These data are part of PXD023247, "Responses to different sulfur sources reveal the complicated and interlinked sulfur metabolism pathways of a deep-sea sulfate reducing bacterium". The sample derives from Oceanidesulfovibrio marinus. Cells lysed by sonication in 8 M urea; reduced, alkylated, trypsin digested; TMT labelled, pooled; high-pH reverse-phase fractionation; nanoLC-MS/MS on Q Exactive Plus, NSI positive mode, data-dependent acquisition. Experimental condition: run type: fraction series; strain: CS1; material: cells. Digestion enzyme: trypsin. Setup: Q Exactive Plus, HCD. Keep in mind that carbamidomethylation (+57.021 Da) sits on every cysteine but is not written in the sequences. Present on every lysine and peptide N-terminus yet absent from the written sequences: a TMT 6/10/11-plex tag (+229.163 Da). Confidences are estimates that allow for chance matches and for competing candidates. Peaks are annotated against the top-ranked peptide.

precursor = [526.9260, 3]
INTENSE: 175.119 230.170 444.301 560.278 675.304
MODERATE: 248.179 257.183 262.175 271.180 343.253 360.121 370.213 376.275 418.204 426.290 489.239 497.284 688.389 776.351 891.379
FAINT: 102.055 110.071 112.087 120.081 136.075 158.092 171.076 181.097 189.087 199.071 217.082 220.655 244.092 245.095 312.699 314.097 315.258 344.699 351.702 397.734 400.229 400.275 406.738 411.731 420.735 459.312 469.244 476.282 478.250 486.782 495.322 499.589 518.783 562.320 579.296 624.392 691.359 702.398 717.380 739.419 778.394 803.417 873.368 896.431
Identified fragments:
175.12  y1
418.20  y3
489.24  y4
560.28  y5
675.30  y6
776.35  y7
891.38  y8
343.25  b1
444.30  b2
688.39  b4
803.42  b5
158.09  y1-NH3
873.37  y8-H2O
426.29  b2-H2O
624.39  b4-CH4SO
739.42  b5-CH4SO
315.26  a1
189.09  internal DT-CO
199.07  internal DT-H2O
217.08  internal DT
244.09  internal NE
245.10  internal PM(ox)
360.12  internal PM(ox)D
102.06  E immonium
112.09  R-NH3 immonium
230.17  cleaved tag
Interpretation: ITPM(ox)DTDAANER
Match confidence: 0.99
Modifications: oxidation on M4
Monoisotopic mass: 1577.7558 Da
Mass error: +0.2 ppm
Bond coverage: 9 of 11
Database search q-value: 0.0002
Protein match: DNA-binding protein (DQK91_02455, A0A6P1ZLI1)
Position in protein: 21-32
Species: Oceanidesulfovibrio marinus